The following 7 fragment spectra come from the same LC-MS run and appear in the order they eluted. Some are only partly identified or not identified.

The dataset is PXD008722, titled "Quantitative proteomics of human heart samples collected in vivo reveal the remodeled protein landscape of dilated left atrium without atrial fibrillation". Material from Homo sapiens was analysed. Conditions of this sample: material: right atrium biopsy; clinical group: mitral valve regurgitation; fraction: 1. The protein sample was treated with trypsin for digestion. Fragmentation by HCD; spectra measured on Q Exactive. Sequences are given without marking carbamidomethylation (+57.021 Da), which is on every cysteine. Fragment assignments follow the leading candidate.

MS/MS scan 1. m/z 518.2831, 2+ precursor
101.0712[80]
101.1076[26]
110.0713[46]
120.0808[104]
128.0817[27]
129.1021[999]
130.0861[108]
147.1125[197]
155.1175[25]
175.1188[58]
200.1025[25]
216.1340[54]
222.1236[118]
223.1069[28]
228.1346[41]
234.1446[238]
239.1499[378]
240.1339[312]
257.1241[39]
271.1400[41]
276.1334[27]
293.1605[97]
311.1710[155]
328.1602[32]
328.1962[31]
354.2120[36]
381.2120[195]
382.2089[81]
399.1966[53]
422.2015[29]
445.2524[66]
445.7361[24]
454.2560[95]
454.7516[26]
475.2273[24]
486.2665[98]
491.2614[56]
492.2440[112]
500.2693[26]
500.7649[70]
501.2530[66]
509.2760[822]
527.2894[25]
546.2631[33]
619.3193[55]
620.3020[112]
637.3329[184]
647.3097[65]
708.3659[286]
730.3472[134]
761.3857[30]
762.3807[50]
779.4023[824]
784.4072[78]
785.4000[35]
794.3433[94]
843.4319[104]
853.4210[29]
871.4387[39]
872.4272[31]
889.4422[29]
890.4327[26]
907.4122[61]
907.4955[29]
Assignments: [(147.11, "y1 +K"), (234.14, "y2 +S"), (381.21, "y3 +F"), (509.28, "y4 +Q"), (637.33, "y5 +Q"), (708.37, "y6 +A"), (779.40, "y7 +A"), (907.50, "y8 +K"), (454.26, "y8²⁺"), (328.20, "b3 +QKA"), (527.29, "b5 +AQ"), (889.44, "b8 +QFS"), (129.10, "y1-H2O"), (130.09, "y1-NH3"), (216.13, "y2-H2O"), (491.26, "y4-H2O"), (492.24, "y4-NH3"), (619.32, "y5-H2O"), (620.30, "y5-NH3"), (761.39, "y7-H2O"), (762.38, "y7-NH3"), (445.25, "y8-H2O²⁺"), (445.74, "y8-NH3²⁺"), (239.15, "b2-H2O"), (240.13, "b2-NH3"), (311.17, "b3-NH3"), (382.21, "b4-NH3"), (784.41, "b7-H2O"), (785.40, "b7-NH3"), (871.44, "b8-H2O"), (872.43, "b8-NH3"), (101.07, "a1"), (200.10, "int(AQ)"), (257.12, "int(QQ)"), (271.14, "int(AAQ)"), (276.13, "int(QF)"), (328.16, "int(AQQ)"), (399.20, "int(AAQQ)"), (475.23, "int(AQQF)"), (101.11, "K immonium"), (120.08, "F immonium")]
Candidates: {"QKAAQQFSK": "very high"}

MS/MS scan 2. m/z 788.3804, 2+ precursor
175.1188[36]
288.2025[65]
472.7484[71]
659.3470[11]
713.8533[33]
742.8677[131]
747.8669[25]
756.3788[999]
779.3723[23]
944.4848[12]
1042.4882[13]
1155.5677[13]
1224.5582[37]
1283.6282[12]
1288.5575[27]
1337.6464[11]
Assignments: [(175.12, "y1 +R"), (288.20, "y2 +L"), (659.35, "y5 +NQE"), (944.48, "y7 +RE"), (472.75, "y7²⁺"), (1288.56, "b10"), (1042.49, "y8-NH3"), (1155.57, "y9-NH3"), (1283.63, "y10-NH3"), (1224.56, "b10-CH4SO"), (1337.65, "b11-CH4SO"), (756.38, "p-CH4SO²⁺"), (779.37, "p-H2O²⁺")]
Candidates: {"M(ox)QQLDRENQELR": "high"}

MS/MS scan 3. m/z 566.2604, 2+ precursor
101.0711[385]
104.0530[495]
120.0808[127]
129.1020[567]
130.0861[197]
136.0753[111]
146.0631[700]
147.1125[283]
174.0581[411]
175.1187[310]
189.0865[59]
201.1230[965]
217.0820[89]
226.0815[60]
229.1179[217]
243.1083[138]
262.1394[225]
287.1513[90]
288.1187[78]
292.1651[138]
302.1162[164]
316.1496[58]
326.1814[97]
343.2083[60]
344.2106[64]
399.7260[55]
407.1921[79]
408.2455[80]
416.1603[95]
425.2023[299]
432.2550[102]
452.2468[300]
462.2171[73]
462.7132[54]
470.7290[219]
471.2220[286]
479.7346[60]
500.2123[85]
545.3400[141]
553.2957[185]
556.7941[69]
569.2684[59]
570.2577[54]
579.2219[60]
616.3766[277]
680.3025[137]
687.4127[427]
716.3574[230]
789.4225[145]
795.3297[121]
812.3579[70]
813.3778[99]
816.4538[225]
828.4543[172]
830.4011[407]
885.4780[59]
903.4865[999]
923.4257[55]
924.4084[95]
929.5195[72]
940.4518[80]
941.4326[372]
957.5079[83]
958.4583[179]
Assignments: [(147.11, "y1 +K"), (262.14, "y2 +D"), (425.20, "y3 +Y"), (553.30, "y4 +K"), (716.36, "y5 +Y"), (830.40, "y6 +N"), (958.46, "y7 +Q"), (479.73, "y7²⁺"), (174.06, "b1 +(ac)-M"), (302.12, "b2 +Q"), (416.16, "b3 +N"), (579.22, "b4 +Y"), (129.10, "y1-H2O"), (130.09, "y1-NH3"), (407.19, "y3-H2O"), (813.38, "y6-NH3"), (940.45, "y7-H2O"), (941.43, "y7-NH3"), (470.73, "y7-H2O²⁺"), (471.22, "y7-NH3²⁺"), (146.06, "a1"), (243.11, "int(QN)"), (292.17, "int(YK)"), (569.27, "int(NYKY)"), (570.26, "int(YKYD)"), (101.07, "Q immonium"), (104.05, "M immonium"), (136.08, "Y immonium")]
Candidates: {"(ac)-MQNYKYDK": "very high"}
Further peaks fit a co-eluting peptide: DISEAALKER (2+, m/z 566.30): y1 175.12, b2 229.12, b3 316.15, y3 432.26, y4 545.34, y5 616.38, y6 687.41, y7 816.45, y8 903.49

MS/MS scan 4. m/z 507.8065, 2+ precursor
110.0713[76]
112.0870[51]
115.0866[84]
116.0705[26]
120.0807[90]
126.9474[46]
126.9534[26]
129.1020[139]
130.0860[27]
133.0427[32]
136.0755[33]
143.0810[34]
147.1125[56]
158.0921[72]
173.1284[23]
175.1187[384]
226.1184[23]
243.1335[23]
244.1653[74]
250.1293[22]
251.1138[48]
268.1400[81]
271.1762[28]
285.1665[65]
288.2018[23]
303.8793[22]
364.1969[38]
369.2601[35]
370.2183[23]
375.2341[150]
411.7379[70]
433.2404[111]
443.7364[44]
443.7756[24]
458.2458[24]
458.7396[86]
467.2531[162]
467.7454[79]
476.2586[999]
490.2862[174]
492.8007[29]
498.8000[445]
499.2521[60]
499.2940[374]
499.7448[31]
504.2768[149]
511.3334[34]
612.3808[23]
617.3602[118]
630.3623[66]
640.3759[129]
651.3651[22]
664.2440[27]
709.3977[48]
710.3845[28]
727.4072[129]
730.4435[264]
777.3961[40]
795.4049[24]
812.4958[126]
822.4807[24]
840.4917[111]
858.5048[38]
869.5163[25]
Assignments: [(175.12, "y1 +R"), (288.20, "y2 +L"), (375.23, "y3 +S"), (504.28, "y4 +E"), (617.36, "y5 +I"), (730.44, "y6 +L"), (443.78, "y7²⁺ +R"), (285.17, "b2 +QR"), (511.33, "b4 +LI"), (640.38, "b5 +E"), (727.41, "b6 +S"), (840.49, "b7 +L"), (158.09, "y1-NH3"), (271.18, "y2-NH3"), (869.52, "y7-NH3"), (268.14, "b2-NH3"), (709.40, "b6-H2O"), (710.38, "b6-NH3"), (822.48, "b7-H2O"), (612.38, "a5"), (812.50, "a7"), (498.80, "p-H2O²⁺"), (499.29, "p-NH3²⁺"), (243.13, "int(IE)"), (112.09, "R-NH3 immonium")]
Candidates: {"QRLIESLR": "low", "QRLLESLR": "low"}
The sequence fits with Ile and with Leu.

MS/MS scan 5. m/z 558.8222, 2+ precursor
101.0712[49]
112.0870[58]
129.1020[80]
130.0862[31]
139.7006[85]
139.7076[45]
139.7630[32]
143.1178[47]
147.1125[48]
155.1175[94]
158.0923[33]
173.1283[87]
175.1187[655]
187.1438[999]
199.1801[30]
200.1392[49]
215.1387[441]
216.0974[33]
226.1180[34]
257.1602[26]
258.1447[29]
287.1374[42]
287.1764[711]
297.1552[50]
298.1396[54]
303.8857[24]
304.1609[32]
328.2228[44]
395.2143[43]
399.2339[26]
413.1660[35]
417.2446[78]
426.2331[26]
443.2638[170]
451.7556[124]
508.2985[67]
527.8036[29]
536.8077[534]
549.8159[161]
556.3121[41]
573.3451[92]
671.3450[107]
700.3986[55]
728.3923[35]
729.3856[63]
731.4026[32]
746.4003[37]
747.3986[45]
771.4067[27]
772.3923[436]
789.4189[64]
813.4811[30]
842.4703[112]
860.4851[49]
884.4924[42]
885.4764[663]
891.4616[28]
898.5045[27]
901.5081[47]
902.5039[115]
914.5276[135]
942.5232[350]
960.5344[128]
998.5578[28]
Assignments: [(175.12, "y1 +R"), (304.16, "y2 +E"), (417.24, "y3 +I"), (573.35, "y4 +R"), (287.18, "y4²⁺"), (789.42, "y6 +TD"), (395.21, "y6²⁺"), (902.50, "y7 +I"), (451.76, "y7²⁺"), (508.30, "y8²⁺ +I"), (215.14, "b2 +TI"), (328.22, "b3 +I"), (700.40, "b6 +TDR"), (813.48, "b7 +I"), (942.52, "b8 +E"), (158.09, "y1-NH3"), (287.14, "y2-NH3"), (399.23, "y3-H2O"), (671.35, "y5-NH3"), (771.41, "y6-H2O"), (772.39, "y6-NH3"), (884.49, "y7-H2O"), (885.48, "y7-NH3"), (998.56, "y8-NH3"), (187.14, "a2"), (914.53, "a8"), (549.82, "p-H2O²⁺"), (112.09, "R-NH3 immonium")]
Candidates: {"TIITDRIER": "very high"}

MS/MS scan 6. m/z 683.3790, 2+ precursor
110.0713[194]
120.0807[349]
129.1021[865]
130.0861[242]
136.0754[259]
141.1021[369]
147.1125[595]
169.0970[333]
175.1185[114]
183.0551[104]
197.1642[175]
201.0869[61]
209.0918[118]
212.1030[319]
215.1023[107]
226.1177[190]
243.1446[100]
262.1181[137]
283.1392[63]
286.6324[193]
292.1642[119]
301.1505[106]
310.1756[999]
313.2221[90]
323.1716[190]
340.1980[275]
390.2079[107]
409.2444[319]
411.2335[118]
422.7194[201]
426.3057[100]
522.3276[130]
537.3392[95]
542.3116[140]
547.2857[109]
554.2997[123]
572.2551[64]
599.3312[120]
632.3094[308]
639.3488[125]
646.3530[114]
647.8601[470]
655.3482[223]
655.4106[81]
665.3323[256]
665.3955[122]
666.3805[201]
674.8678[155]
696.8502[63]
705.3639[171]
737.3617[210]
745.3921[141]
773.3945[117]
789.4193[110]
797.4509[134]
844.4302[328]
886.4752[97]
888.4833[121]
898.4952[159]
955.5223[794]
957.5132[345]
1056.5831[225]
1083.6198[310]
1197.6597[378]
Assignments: [(147.11, "y1 +K"), (310.18, "y2 +Y"), (409.24, "y3 +V"), (522.33, "y4 +I"), (797.45, "y6 +FQ"), (898.50, "y7 +T"), (955.52, "y8 +G"), (1083.62, "y9 +K"), (542.31, "y9²⁺"), (1197.66, "y10 +N"), (599.33, "y10²⁺"), (647.86, "y11²⁺ +P"), (169.10, "b2 +AP"), (283.14, "b3 +N"), (411.23, "b4 +K"), (844.43, "b8"), (422.72, "b8²⁺"), (957.51, "b9 +I"), (1056.58, "b10 +V"), (129.10, "y1-H2O"), (130.09, "y1-NH3"), (292.16, "y2-H2O"), (639.35, "y11-NH3²⁺"), (141.10, "a2"), (674.87, "p-NH3²⁺"), (212.10, "int(PN)"), (243.14, "int(NK)"), (340.20, "int(PNK)"), (120.08, "F immonium"), (136.08, "Y immonium")]
Candidates: {"APNKGTFQIVYK": "very high"}

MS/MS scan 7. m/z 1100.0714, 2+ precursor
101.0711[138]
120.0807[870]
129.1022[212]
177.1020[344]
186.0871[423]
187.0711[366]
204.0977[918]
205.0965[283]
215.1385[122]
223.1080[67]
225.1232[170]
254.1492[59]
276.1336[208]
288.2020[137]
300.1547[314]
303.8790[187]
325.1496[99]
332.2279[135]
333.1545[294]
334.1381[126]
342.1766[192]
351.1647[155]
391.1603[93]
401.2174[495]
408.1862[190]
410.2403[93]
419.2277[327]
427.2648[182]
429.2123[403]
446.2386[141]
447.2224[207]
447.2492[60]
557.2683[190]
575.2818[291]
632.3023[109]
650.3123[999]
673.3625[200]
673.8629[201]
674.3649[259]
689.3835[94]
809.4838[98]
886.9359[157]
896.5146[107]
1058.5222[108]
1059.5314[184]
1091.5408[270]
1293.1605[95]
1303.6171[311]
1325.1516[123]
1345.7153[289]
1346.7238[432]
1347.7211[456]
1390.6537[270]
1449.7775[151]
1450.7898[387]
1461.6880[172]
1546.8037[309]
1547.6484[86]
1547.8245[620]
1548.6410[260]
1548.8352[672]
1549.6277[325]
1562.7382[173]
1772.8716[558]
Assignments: [(332.23, "y3 +GKK"), (447.25, "y4 +D"), (689.38, "y6 +IE"), (1091.54, "y9 +CEI"), (1303.62, "y11 +PD"), (1390.65, "y12 +S"), (1461.69, "y13 +A"), (1562.74, "y14 +T"), (1772.87, "y16 +PL"), (886.94, "y16²⁺"), (427.26, "b4"), (809.48, "b8"), (896.51, "b9 +S"), (129.10, "y1-H2O"), (410.24, "b4-NH3"), (101.07, "Q immonium")]
Candidates: {"LKGQPLTASPDCEIIEDGKK": "high"}